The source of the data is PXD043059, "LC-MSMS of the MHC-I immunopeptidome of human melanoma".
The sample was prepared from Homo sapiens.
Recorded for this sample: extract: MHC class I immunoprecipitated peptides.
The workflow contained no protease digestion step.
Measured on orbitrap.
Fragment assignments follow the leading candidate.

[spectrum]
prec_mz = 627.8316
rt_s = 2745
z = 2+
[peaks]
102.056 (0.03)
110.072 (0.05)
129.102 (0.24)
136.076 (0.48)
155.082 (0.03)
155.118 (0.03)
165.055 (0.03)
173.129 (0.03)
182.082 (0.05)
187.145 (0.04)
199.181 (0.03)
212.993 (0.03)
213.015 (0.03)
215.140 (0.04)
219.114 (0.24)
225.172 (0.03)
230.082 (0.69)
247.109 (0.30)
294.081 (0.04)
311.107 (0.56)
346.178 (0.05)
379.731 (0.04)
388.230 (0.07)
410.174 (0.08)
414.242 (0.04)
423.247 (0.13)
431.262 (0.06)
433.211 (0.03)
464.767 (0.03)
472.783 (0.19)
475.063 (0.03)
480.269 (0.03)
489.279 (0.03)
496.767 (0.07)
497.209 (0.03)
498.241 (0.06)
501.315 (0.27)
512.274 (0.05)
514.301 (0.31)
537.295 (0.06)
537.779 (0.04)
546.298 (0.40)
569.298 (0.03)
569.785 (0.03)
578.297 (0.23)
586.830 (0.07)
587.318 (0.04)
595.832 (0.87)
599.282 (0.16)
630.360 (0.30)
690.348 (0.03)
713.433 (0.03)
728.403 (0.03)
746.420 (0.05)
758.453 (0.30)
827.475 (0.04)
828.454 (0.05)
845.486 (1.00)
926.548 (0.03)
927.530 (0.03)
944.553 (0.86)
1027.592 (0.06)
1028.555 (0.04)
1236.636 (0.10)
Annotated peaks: y7 = 845.486; parent-64(2+) = 595.832; y8 = 944.553; b2 = 311.107; Imm-Y = 136.076; y9(2+) = 546.298; y9-64(2+) = 514.301; y5 = 630.360; b2-64 = 247.109; y6 = 758.453; y4 = 501.315; y8(2+) = 472.783; y7(2+) = 423.247; b3 = 410.174; y3 = 388.230; y9-18(2+) = 537.295; y9-64 = 1027.592; b3-64 = 346.178; b8(2+) = 512.274; y7-17 = 828.454; y6(2+) = 379.731; y7-18 = 827.475; y9-17(2+) = 537.779; y7-18(2+) = 414.242; b6-64 = 690.348; b4-64 = 433.211; y8-17 = 927.530; b4 = 497.209; b9(2+) = 569.298; y8-18 = 926.548; Imm-E = 102.056
ID: YM(ox)VSKELRNV
Estimated confidence: 0.99
Modifications: oxidation on M2
Chemical formula: C54H91N15O17S
Theoretical neutral mass: 1253.6438 Da
Precursor error: +3.9 ppm
Intensity explained: 71%
Backbone bonds with an ion: 9 of 9
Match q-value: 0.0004
Measured neutral mass: 1253.649 Da